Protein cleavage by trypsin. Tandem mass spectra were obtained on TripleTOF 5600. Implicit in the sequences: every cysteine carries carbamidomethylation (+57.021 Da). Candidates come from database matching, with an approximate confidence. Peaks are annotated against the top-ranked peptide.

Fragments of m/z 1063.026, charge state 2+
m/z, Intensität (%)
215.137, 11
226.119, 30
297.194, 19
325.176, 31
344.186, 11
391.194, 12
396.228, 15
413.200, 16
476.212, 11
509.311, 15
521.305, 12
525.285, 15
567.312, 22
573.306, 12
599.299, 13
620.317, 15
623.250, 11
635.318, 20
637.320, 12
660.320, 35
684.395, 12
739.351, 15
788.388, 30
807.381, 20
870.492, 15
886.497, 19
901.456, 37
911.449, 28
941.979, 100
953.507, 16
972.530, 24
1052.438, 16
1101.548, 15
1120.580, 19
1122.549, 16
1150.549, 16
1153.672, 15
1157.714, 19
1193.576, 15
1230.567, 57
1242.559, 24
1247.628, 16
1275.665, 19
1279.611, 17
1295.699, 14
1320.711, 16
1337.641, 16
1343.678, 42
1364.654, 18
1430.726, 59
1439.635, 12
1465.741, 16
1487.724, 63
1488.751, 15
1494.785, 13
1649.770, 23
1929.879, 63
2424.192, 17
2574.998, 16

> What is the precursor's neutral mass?
M = (m/z − 1.00728) × 2 = 2124.037 Da.

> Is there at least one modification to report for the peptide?
No.

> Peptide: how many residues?
Its length is 20 residues.

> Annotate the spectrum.
a2 215.137
int. PQ 226.119
int. PQVA 396.228
y4 476.212
b5 567.312
b6-H2O 620.317
y6 660.320
y7 788.388
y8 901.456
y18²⁺ 941.979
y9 972.530
y10 1101.548
y11 1230.567
b13-NH3 1320.711
b13 1337.641
y12 1343.678
y13 1430.726
b14 1465.741
y14 1487.724
y14+i 1488.751

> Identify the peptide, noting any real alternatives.
EIPQVAGSLEEALQALDADR (strong, 90%)